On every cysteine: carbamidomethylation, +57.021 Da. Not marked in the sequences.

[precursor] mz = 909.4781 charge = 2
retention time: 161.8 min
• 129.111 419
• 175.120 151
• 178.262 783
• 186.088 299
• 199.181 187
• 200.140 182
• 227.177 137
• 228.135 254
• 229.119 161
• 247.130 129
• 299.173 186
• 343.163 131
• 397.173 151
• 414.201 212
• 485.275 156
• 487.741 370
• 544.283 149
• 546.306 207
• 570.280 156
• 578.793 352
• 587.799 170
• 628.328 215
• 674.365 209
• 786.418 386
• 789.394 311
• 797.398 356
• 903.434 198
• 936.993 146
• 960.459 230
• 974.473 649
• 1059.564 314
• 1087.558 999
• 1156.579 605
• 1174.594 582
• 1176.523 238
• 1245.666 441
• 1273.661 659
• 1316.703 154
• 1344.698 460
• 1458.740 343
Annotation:
247.130	y2 +DI
546.306	b4
674.365	b5 +Q
789.394	b6 +D
903.434	b7 +N
974.473	b8 +A
487.741	b8²⁺
1087.558	b9 +L
544.283	b9²⁺
1174.594	b10 +S
587.799	b10²⁺
1273.661	b11 +V
1344.698	b12 +A
1458.740	b13 +N
786.418	b14²⁺ +L
229.119	y2-H2O
1156.579	b10-H2O
578.793	b10-H2O²⁺
628.328	b11-H2O²⁺
1059.564	a9
1245.666	a11
1316.703	a12
186.088	internal-NA
200.140	internal-NL-CO
228.135	internal-NL
299.173	internal-NAL
343.163	internal-NLD
414.201	internal-DNAL
Interpretation: REFIQDNALSVANLDI
Confidence in the match: very strong, 99%
Lower-ranked matches: -
Modified residues: none
Theoretical neutral mass: 1816.9319 Da
Explained intensity: 75%
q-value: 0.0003
Protein match: DNA gyrase subunit B (gyrB, Q2KE90)
Protein's organism: Rhizobium etli
Precursor neutral mass: 1816.942 Da
Order not fixed by the main ion series: R1-I4, D15-I16

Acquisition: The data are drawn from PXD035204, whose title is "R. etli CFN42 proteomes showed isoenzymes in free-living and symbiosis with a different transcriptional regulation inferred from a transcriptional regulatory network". The sample comes from Rhizobium etli CFN 42. Proteins were subjected to digestion with trypsin. Instrument and fragmentation method: LTQ, HCD.